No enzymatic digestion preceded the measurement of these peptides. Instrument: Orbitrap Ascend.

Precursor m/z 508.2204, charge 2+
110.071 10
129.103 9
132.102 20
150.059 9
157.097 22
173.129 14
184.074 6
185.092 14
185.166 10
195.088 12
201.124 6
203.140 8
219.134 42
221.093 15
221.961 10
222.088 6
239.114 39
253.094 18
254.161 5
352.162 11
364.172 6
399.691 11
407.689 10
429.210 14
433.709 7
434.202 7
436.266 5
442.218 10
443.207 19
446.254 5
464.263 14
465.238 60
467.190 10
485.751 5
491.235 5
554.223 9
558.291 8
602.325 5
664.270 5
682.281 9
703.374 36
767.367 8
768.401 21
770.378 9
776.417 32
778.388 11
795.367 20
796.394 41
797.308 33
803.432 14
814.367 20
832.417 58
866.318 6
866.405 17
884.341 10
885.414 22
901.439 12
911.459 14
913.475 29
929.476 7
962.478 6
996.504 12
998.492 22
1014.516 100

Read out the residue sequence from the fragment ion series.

In neutral form, the 2+ precursor at m/z 508.2204 has a mass of 1014.426 Da.

In the b series, reading runs from the N-terminus and begins at a proton (1.007):
b2 253.094: +252.087 = a gap (could be D + H, in either order)
b3 352.162: +99.068 = V
b4 467.190: +115.028 = D
b5 554.223: +87.033 = S
b6 682.281: +128.058 = Q
b7 797.308: +115.027 = D
b8 884.341: +87.033 = S
Remainder from the last b ion to MH+ minus water: 113.08 = L/I

So far the sequence reads <gap 252.087>VDSQDSL, with masses in place of the unread parts. L is written for L/I.

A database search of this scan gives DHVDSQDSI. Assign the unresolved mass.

- DH: calculated 252.086, observed 252.087
The whole peptide comes to 1014.425 Da, against 1014.426 measured.

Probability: 0.99
Fragment assignments: 110.071 -> imm. H, 132.102 -> y1, 201.124 -> y2-H2O, 219.134 -> y2, 253.094 -> b2, 352.162 -> b3, 467.190 -> b4, 554.223 -> b5, 682.281 -> b6, 797.308 -> b7, 884.341 -> b8
Another precursor seems to contribute: SPETRENAL (2+, m/z 508.75): 185.092 -> b2, 203.140 -> y2, 602.325 -> y5, 703.374 -> y6, 814.367 -> b7, 832.417 -> y7, 885.414 -> b8, 929.476 -> y8